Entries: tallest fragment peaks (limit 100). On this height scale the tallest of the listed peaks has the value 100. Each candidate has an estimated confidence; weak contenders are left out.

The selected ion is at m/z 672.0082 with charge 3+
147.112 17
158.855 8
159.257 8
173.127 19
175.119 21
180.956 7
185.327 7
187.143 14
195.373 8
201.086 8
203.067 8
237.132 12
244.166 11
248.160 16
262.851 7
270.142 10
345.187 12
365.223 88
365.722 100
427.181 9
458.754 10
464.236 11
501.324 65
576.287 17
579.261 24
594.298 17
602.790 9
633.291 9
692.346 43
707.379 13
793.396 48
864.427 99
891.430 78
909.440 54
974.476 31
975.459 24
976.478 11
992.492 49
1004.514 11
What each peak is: 147.112 = y1 +K; 248.160 = y2 +T; 464.236 = y4 +SE; 579.261 = y5 +D; 692.346 = y6 +L; 793.396 = y7 +T; 864.427 = y8 +A; 992.492 = y9 +Q; 237.132 = b2 +VH; 594.298 = b5 +QQT; 707.379 = b6 +I; 909.440 = b8 +DS; 974.476 = y9-H2O; 975.459 = y9-NH3; 576.287 = b5-H2O; 345.187 = b6-H2O^2+; 891.430 = b8-H2O; 1004.514 = b9-H2O; 602.790 = b11-NH3^2+; 203.067 = int. DS
Suggested sequence: VHQQTIDSIQATLDSETK
Match probability: 99%
Modified residues: none
Calculated monoisotopic mass: 2013.0015 Da
Precursor error: +0.6 ppm
Intensity explained: 59%
Cleavages seen: 12 of 17
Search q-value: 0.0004
From protein: Myosin-2 (myo-2, P12845)
Location: 1605-1622
Protein's organism: Caenorhabditis elegans
Measured neutral mass: 2013.003 Da
Order taken from the database: V1-H2, Q3-T5, D7-S8, S15-E16

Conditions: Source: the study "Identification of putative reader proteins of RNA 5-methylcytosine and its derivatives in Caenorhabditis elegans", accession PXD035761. Species sampled: Caenorhabditis elegans. The sample: material: whole worm lysate, RNA bait pulldown; time: gravid adult; medium: NGM plates with E. coli HB101. Digestion was done with trypsin. Instrument = Q Exactive. Note that fragments of known charge are reported as if singly charged.